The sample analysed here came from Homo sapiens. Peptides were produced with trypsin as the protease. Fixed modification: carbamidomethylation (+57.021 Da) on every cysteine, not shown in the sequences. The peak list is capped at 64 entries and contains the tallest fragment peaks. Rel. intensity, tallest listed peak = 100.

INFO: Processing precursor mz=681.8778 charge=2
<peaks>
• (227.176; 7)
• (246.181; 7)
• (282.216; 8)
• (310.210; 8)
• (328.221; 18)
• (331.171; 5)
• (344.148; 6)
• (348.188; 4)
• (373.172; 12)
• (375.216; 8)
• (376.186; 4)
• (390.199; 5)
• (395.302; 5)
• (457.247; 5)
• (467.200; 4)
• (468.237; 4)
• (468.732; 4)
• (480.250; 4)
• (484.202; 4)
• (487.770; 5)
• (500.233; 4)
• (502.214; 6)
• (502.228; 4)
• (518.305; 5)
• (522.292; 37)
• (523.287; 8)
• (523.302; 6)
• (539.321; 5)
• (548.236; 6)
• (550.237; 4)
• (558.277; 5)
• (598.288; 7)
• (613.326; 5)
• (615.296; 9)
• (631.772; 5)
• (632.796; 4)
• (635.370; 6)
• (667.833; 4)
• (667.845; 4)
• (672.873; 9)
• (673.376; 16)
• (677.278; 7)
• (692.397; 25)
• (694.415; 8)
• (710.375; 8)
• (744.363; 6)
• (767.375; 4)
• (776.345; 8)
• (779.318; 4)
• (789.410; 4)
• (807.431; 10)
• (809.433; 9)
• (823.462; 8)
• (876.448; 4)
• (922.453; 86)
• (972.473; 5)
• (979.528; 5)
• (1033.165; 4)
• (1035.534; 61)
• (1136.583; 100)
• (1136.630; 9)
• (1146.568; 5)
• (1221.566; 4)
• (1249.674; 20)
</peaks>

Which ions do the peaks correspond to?
y2: 246.181
y4: 522.292
y5: 635.370
y6: 692.397
y7: 807.431
y8: 922.453
y9: 1035.534
y10: 1136.583
y11: 1249.674
b2: 227.176
b3: 328.221
y7-H2O: 789.410
b3-H2O: 310.210
b7-H2O: 710.375
b8-H2O: 823.462
precursor-H2O++: 672.873
internal-IDD: 344.148
internal-FEV: 376.186
internal-IFE: 390.199

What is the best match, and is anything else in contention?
{"ILTIDDGIFEVK": "secure, 99%"}

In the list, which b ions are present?
b2 and b3.

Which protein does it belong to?
Heat shock 70 kDa protein 1-like (HSPA1L, P34931), residues 211 to 222 (other genes whose proteins hold it: 1).

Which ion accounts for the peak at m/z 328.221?
m/z 328.221 represents b3, namely the first 3 residues (ILT), charge 1+.

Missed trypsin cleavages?
No missed sites.